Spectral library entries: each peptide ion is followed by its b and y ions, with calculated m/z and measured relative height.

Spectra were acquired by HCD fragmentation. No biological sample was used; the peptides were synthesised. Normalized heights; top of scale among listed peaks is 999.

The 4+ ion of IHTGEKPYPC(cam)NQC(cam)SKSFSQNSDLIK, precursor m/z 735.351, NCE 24
147.113|71 y1;251.150|571 b2;671.644|143 y17 3+;863.069|143 y22 3+;896.751|999 y23 3+;1006.962|143 y17 2+

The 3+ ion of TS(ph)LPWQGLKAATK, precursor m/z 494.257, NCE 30
147.113|30 y1;248.160|20 y2;269.053|30 b2;344.721|10 y7 2+;390.235|30 y4;501.790|80 y9 2+;518.330|30 y5;550.317|999 y10 2+;606.859|70 y11 2+;631.414|10 y6
688.435|90 y7;816.494|70 y8;1002.573|30 y9

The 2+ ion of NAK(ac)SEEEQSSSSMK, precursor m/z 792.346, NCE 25
147.113|40 y1;186.087|70 b2;278.153|30 y2;356.193|649 b3;365.185|60 y3;443.225|110 b4;452.217|70 y4;539.249|80 y5;572.267|30 b5;626.281|170 y6
699.806|579 y12 2+;701.310|50 b6;735.325|110 y13 2+;754.340|120 y7;830.353|40 b7;883.383|160 y8;958.411|30 b8;1012.425|220 y9;1045.443|30 b9;1141.468|260 y10
1228.500|999 y11;1398.605|150 y12

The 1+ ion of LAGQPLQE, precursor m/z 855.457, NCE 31
185.128|110 b2;242.150|100 b3;276.119|330 y2;370.208|170 b4;389.203|50 y3;467.261|90 b5;486.256|999 y4;580.345|100 b6;708.404|60 b7